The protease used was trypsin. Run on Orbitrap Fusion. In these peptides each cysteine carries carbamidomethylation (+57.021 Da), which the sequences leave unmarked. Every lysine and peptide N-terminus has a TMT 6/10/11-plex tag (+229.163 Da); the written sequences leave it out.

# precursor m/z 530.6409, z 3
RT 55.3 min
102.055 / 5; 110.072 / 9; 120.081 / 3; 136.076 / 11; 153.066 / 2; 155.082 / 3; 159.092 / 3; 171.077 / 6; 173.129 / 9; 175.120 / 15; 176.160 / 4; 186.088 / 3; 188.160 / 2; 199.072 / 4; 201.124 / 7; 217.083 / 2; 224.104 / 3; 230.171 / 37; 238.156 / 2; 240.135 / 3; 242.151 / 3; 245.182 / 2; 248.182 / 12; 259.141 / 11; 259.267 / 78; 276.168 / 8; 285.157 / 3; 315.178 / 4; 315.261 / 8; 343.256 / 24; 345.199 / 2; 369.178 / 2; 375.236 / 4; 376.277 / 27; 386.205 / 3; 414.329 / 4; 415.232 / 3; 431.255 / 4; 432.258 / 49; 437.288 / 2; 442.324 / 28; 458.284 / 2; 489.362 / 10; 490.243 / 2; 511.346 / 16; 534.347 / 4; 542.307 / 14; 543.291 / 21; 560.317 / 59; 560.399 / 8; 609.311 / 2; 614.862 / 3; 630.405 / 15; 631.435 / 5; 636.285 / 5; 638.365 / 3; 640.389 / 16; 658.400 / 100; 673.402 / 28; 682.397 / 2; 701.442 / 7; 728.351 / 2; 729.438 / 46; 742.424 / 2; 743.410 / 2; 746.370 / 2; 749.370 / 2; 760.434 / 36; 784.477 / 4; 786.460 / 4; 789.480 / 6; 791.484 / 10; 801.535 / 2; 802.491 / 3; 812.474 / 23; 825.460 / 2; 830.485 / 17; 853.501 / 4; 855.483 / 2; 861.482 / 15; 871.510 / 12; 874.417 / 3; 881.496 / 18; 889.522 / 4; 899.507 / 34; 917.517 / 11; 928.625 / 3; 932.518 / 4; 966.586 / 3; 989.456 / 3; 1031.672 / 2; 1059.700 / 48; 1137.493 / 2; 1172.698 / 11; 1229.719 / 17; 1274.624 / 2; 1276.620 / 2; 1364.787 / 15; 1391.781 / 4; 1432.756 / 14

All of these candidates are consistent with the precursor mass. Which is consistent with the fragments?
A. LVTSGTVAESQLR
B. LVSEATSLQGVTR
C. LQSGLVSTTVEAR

Select B (LVSEATSLQGVTR). Match counts for b and y ions: 4 for A, 15 for B and 2 for C.

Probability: 0.99
Assignments:
* 175.120 = y1
* 276.168 = y2
* 375.236 = y3
* 432.258 = y4
* 560.317 = y5
* 673.402 = y6
* 760.434 = y7
* 861.482 = y8
* 932.518 = y9
* 343.256 = b1
* 442.324 = b2
* 658.400 = b4
* 729.438 = b5
* 830.485 = b6
* 917.517 = b7
* 259.141 = y2-NH3
* 415.232 = y4-NH3
* 542.307 = y5-H2O
* 543.291 = y5-NH3
* 742.424 = y7-H2O
* 743.410 = y7-NH3
* 511.346 = b3-H2O
* 640.389 = b4-H2O
* 812.474 = b6-H2O
* 899.507 = b7-H2O
* 315.261 = a1
* 414.329 = a2
* 630.405 = a4
* 701.442 = a5
* 802.491 = a6
* 889.522 = a7
* 173.129 = int SL-CO
* 186.088 = int QG
* 199.072 = int SE-H2O
* 201.124 = int SL
* 217.083 = int SE
* 242.151 = int LQ
* 285.157 = int QGV
* 386.205 = int SLQG
* 102.055 = Imm-E
* 230.171 = cleaved tag